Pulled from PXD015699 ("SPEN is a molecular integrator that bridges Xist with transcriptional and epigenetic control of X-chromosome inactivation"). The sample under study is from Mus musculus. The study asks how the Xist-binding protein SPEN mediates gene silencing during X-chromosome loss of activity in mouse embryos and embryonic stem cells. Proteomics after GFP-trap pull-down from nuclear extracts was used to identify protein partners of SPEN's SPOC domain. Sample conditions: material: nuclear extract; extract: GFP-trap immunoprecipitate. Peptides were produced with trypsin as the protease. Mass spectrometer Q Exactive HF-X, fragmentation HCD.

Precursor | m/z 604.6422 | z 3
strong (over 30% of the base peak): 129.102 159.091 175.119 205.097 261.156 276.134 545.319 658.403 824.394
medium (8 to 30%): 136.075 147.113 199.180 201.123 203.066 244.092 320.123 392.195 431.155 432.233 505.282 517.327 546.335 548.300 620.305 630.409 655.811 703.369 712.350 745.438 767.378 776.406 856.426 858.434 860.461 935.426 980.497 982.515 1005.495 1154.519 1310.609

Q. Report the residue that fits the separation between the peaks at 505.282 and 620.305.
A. A gap of 115.023 fits aspartate (D), residue mass 115.027.

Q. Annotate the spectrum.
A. 147.113 y(1); 261.156 y(2); 392.195 y(3); 505.282 y(4); 620.305 y(5); 767.378 y(6); 824.394 y(7); 1154.519 y(10); 432.233 b(4); 545.319 b(5); 658.403 b(6); 745.438 b(7); 860.461 b(8); 129.102 y(1)-18; 935.426 y(8)-17; 517.327 a(5); 630.409 a(6); 201.123 internal LS; 203.066 internal SD; 205.097 internal FG; 244.092 internal DQ; 276.134 internal FGA; 320.123 internal GFD

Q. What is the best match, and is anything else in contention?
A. RFGALLSDQGFDLMNK
Confidence: very high, 99%

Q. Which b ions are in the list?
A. b4, b5, b6, b7 and b8.

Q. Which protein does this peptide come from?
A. Cyclin-dependent kinase 11B (Cdk11b, P24788), residues 676 to 691.

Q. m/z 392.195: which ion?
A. Peak at m/z 392.195, assigned y(3): the last 3 residues (MNK), charge 1+.